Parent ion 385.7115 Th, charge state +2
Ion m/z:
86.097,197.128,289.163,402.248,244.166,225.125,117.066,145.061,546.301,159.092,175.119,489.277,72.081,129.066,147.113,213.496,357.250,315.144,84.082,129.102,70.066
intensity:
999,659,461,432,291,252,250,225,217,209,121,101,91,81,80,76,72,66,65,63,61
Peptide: (-17.03)-QLGSLNR, probability 50%; alternatively (-17.03)-QLGSINR, probability 50%
The I/L forms fit the peaks equally well.
Neutral mass: 769.408 Da
Identified fragments, assuming the first: 86.097 [immonium L/I], 117.066 [int GS-28], 145.061 [int GS], 175.119 [y1], 197.128 [a2], 225.125 [b2], 289.163 [y2], 402.248 [y3], 489.277 [y4], 546.301 [y5]

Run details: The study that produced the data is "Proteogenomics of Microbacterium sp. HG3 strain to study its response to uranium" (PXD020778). organism=Microbacterium sp. Sample details: strain: HG3. Enzyme: trypsin. Instrument for these spectra: Q Exactive HF.